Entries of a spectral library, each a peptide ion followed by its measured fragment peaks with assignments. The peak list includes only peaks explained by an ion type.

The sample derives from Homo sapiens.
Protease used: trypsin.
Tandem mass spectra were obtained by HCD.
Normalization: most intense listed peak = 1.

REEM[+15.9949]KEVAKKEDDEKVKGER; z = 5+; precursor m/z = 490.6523
(175.119,0.259) <y1>
(245.143,0.137) <y4++>
(286.152,0.105) <b2>
(294.678,0.098) <y5++>
(304.162,0.074) <y2>
(358.725,0.134) <y6++>
(361.183,0.623) <y3>
(387.198,0.173) <a3>
(401.181,0.127) <b6-H2O++>
(410.186,0.201) <b6++>
(414.240,0.187) <y7-H2O++>
(415.194,0.547) <b3>
(415.894,0.083) <b10+++>
(423.245,0.277) <y7++>
(444.896,0.201) <y11+++>
(459.720,0.122) <b7++>
(477.853,0.893) <parent-CH4SO^5>
(478.053,1.000) <parent-CH4SO^5 isotope>
(478.254,0.686) <parent-CH4SO^5 2nd isotope>
(478.455,0.277) <parent-CH4SO^5 3rd isotope>
(480.761,0.105) <y8++>
(487.052,0.093) <parent-H2O^5>
(487.251,0.082) <parent-NH3^5>
(487.449,0.197) <parent-NH3^5 isotope>
(487.649,0.161) <parent-NH3^5 2nd isotope>
(495.240,0.071) <b8++>
(498.229,0.212) <b4-CH4SO>
(511.272,0.162) <y13+++>
(538.270,0.251) <y9++>
(544.295,0.214) <y14+++>
(562.228,0.209) <b4>
(578.608,0.103) <b14+++>
(587.310,0.418) <y15+++>
(588.348,0.404) <y5>
(593.789,0.181) <y10-H2O++>
(594.294,0.223) <y10-H2O++ isotope>
(602.793,0.455) <y10++>
(621.305,0.078) <b15+++>
(626.325,0.100) <b5-CH4SO>
(630.010,0.086) <y16+++>
(666.840,0.290) <y11++>
(690.327,0.115) <b5>
(716.445,0.070) <y6>
(722.382,0.070) <y12-NH3++>
(730.892,0.075) <y12++>
(731.391,0.105) <y12++ isotope>
(766.408,0.071) <y13++>
Match confidence: 99%